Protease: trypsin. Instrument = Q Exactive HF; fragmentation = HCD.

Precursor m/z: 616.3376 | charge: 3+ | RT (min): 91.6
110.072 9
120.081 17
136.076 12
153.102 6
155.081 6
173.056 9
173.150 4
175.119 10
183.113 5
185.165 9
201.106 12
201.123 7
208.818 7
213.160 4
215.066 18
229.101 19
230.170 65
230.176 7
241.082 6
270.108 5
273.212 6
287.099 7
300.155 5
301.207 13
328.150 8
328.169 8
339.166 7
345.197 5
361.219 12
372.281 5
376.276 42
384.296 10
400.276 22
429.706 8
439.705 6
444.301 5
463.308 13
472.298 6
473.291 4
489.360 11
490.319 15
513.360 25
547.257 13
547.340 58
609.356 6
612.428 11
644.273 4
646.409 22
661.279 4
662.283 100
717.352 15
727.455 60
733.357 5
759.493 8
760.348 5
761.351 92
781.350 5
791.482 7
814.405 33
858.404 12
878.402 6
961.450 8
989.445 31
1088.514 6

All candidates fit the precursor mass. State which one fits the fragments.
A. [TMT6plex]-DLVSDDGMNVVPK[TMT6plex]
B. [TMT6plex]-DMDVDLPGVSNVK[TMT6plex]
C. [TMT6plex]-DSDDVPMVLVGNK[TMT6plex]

Answer: C ([TMT6plex]-DSDDVPMVLVGNK[TMT6plex]). Count the b and y ions that match: 2 for A, 2 for B and 12 for C.

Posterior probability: 99%
Matched peaks:
  376.276 y1
  490.319 y2
  547.340 y3
  646.409 y4
  759.493 y5
  345.197 b1
  547.257 b3
  662.283 b4
  761.351 b5
  858.404 b6
  989.445 b7
  1088.514 b8
  473.291 y2-17
  644.273 b4-18
  733.357 a5
  961.450 a7
  185.165 internal-VL-28
  201.106 internal-PM-28
  213.160 internal-VL
  229.101 internal-PM
  328.169 internal-VPM
  230.170 cleaved tag